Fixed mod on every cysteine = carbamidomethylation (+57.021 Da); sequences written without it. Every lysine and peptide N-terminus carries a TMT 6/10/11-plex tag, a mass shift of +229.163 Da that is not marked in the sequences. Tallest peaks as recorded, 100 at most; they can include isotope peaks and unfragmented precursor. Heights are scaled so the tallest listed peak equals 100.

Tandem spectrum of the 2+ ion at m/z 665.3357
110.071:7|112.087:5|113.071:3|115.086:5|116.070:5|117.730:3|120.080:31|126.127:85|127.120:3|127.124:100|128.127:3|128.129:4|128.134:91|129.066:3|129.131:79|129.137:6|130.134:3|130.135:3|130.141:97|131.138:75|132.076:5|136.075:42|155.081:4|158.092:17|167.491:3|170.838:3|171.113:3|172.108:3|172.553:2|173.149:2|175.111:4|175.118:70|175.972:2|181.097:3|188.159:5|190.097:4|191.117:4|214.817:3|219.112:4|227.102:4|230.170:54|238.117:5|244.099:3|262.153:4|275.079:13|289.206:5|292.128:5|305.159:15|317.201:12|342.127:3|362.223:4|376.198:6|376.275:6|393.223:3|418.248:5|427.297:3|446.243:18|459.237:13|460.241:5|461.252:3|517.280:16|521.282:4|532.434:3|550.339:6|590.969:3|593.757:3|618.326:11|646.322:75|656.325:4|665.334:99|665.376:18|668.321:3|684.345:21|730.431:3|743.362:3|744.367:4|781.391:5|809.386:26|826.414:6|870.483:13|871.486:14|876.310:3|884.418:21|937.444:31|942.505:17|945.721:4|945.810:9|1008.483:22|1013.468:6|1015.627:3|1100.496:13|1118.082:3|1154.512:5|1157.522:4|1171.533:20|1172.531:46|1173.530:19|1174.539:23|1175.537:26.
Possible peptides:
1. SEAEYQAFR, very strong
PTMs: only the fixed ones
Molecular formula: C56[13C]4H89N14[15N]O19
Precursor mass error: +0.4 ppm
Share of listed intensity explained: 74%
Bonds covered: 8 of 8
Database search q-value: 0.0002
Organism: Chlamydomonas reinhardtii
Measured neutral mass: 1328.657 Da
Explained peaks: 112.087 (immonium R-NH3) | 120.080 (immonium F) | 126.127 (reporter ion) | 127.120 (reporter ion) | 127.124 (reporter ion) | 128.127 (reporter ion) | 128.129 (reporter ion) | 128.134 (reporter ion) | 129.131 (reporter ion) | 129.137 (reporter ion) | 130.134 (reporter ion) | 130.135 (reporter ion) | 130.141 (reporter ion) | 131.138 (reporter ion) | 136.075 (immonium Y) | 158.092 (y1-NH3+) | 175.118 (y1+) | 191.117 (internal AF-CO) | 219.112 (internal AF) | 230.170 (cleaved tag) | 289.206 (a1+) | 292.128 (internal YQ) | 305.159 (y2-NH3+) | 317.201 (b1+) | 376.198 (y3-NH3+) | 393.223 (y3+) | 418.248 (a2+) | 446.243 (b2+) | 517.280 (b3+) | 521.282 (y4+) | 618.326 (a4+) | 646.322 (b4+) | 656.325 (precursor-H2O++) | 665.334 (precursor++) | 684.345 (y5+) | 781.391 (a5+) | 809.386 (b5+) | 884.418 (y7+) | 937.444 (b6+) | 1008.483 (b7+) | 1013.468 (y8+)

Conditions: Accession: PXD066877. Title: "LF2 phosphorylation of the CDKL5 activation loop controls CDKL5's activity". Sample source (organism): Chlamydomonas reinhardtii. Sample conditions: method: TMT 6-plex, Q Exactive Plus. Digestion: trypsin. Tandem mass spectra were obtained by HCD.